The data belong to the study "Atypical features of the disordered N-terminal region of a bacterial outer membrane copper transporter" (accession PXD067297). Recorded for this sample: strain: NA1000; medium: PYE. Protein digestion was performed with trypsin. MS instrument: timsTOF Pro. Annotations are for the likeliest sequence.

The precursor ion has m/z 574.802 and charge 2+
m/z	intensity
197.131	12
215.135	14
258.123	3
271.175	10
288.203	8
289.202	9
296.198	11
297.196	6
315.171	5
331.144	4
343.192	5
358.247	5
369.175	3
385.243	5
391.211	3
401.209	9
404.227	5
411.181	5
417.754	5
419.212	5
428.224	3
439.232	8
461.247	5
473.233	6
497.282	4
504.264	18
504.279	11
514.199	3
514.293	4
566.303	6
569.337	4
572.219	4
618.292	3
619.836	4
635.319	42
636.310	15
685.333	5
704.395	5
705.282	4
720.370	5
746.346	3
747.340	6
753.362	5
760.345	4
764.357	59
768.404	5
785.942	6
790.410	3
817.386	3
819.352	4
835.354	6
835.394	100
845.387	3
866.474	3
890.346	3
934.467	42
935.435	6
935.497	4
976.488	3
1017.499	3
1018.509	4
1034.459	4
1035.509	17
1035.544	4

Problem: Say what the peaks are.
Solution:
b2-H2O: 197.131
b2: 215.135
y2-NH3: 271.175
y2: 288.203
b3-H2O: 296.198
b4: 385.243
y4: 504.279
b5: 514.293
y5-NH3: 618.292
y5: 635.319
y6-H2O: 746.346
y6-NH3: 747.340
y6: 764.357
y7-H2O: 817.386
y7: 835.394
y8: 934.467
y9-H2O: 1017.499
y9: 1035.509

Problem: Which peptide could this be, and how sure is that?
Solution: LTVAEMTDLR (firm, 99%)

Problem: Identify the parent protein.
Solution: Large ribosomal subunit protein uL10 (rplJ, B8GZW1), residues 31 to 40.

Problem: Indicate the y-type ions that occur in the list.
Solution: y2, y4, y5, y6, y7, y8 and y9.

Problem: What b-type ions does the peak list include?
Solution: b2, b4 and b5.